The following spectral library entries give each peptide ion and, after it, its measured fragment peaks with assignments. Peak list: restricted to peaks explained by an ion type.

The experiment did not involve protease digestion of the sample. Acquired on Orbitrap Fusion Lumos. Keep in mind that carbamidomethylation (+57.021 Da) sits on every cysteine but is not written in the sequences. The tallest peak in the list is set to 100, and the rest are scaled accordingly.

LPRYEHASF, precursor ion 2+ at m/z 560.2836
<pre>
'796.407','100' [b6]
'768.414','62' [a6]
'1119.553','61' [prec]
'867.445','59' [b7]
'954.475','42' [b8]
'839.448','27' [a7]
'659.349','17' [b5]
'1006.468','13' [y8]
'936.464','12' [b8-H2O]
'253.117','8' [y2]
'926.481','5' [a8]
'166.086','5' [y1]
'754.360','5' [PRYEHA internal]
'110.071','5' [Imm-H]
'988.457','4' [y8-H2O]
'631.354','3' [a5]
'683.325','3' [PRYEH internal]
'120.081','2' [Imm-F]
'461.213','2' [y4]
'778.395','2' [b6-H2O]
'849.432','2' [b7-H2O]
'136.075','2' [Imm-Y]
'159.076','2' [AS internal]
'306.143','1' [y3-H2O]
'209.103','1' [HA internal]
'909.418','1' [y7]
'293.113','1' [YE internal]
'324.155','1' [y3]
</pre>
Probability: 0.99

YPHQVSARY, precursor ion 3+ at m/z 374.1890
<pre>
'136.075','100' [Imm-Y]
'723.376','72' [y6]
'860.435','50' [y7]
'235.118','34' [PH internal]
'595.318','29' [y5]
'496.249','28' [y4]
'110.071','19' [Imm-H]
'706.351','12' [y6-NH3]
'409.217','8' [y3]
'207.123','8' [PH-CO internal]
'957.497','7' [y8]
'182.081','7' [y1]
'266.124','6' [HQ internal]
'398.180','5' [b3]
'321.155','4' [y2-NH3]
'363.176','4' [PHQ internal]
'705.367','4' [y6-H2O]
</pre>
Probability: 0.99

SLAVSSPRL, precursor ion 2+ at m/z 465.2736
<pre>
'729.424','100' [y7]
'559.318','64' [y5]
'173.128','54' [a2]
'658.387','41' [y6]
'201.123','29' [b2]
'272.160','19' [b3]
'472.287','9' [y4]
'368.228','7' [y3-NH3]
'143.118','7' [AV-CO internal]
'385.255','4' [y3]
'171.113','3' [AV internal]
'157.133','2' [LA-CO internal]
'132.102','2' [y1]
'185.128','1' [LA internal]
'711.414','1' [y7-H2O]
'541.309','1' [y5-H2O]
'455.260','1' [y4-NH3]
</pre>
Probability: 0.99

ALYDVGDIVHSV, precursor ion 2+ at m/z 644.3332
<pre>
'726.375','100' [y7]
'157.133','94' [a2]
'1103.531','92' [y10]
'940.468','83' [y9]
'136.075','65' [Imm-Y]
'825.441','63' [y8]
'342.175','57' [y3]
'185.127','40' [b2]
'279.096','33' [YD internal]
'463.216','25' [b4]
'708.361','19' [y7-H2O]
'441.244','19' [y4]
'251.101','15' [YD-CO internal]
'669.350','14' [y6]
'392.180','12' [LYD internal]
'378.164','12' [YDV internal]
'554.328','12' [y5]
'324.165','12' [y3-H2O]
'110.071','9' [Imm-H]
'286.138','9' [GDI internal]
'413.227','8' [y8++]
'350.217','7' [IVH internal]
</pre>
Probability: 0.99

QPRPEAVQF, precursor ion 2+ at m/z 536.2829
<pre>
'778.420','100' [b7]
'662.325','81' [b6-NH3]
'888.468','75' [b8-H2O]
'761.394','67' [b7-NH3]
'750.425','44' [a7]
'679.351','43' [b6]
'906.478','43' [b8]
'760.409','40' [b7-H2O]
'276.134','35' [y2-H2O]
'277.118','34' [y2-NH3]
'166.086','25' [y1]
'889.453','22' [b8-NH3]
'591.288','18' [b5-NH3]
'120.081','15' [Imm-F]
'101.071','14' [a1]
'294.144','13' [y2]
'878.484','8' [a8]
'661.341','8' [b6-H2O]
'608.315','8' [b5]
'331.174','7' [b6-H2O++]
'228.134','5' [VQ internal]
'651.357','4' [a6]
'943.496','3' [y8]
</pre>
Probability: 0.99